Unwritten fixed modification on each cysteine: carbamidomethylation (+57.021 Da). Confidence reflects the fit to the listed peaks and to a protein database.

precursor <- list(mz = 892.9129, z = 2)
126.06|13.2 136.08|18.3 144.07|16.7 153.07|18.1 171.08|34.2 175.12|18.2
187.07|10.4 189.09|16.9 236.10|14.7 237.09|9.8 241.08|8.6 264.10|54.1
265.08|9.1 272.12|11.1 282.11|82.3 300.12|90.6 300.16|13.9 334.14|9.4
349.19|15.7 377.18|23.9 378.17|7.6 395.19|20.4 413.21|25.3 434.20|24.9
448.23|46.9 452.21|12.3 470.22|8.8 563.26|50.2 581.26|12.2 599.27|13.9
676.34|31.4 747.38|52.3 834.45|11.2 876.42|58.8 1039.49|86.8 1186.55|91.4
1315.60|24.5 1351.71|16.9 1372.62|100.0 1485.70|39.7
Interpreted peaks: imm. Y (136.08); a1 (144.07); y1 (175.12); GE internal (187.07); a2 (272.12); b2-H2O (282.11); b2 (300.12); LGE internal (300.16); GEF internal (334.14); b3-H2O (395.19); b3 (413.21); y3 (448.23); b4-H2O (452.21); b4 (470.22); y4 (563.26); b5-H2O (581.26); b5 (599.27); y5 (676.34); y6 (747.38); y7 (876.42); y8 (1039.49); y9 (1186.55); y10 (1315.60); y11 (1372.62); y12 (1485.70)
Top hit: (+42.01)-EQLGEFYEALDCLR
Estimated confidence: 0.65
Competing matches: none of these [0.35]
Measured neutral mass: 1783.811 Da

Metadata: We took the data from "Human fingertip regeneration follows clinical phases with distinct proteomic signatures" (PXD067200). Taxonomy: Homo sapiens. Sample conditions: material: wound fluid; clinical group: fingertip amputation wound; treatment: silicone finger cap. Peptides were generated by digestion with trypsin. The spectra were recorded on Q Exactive HF.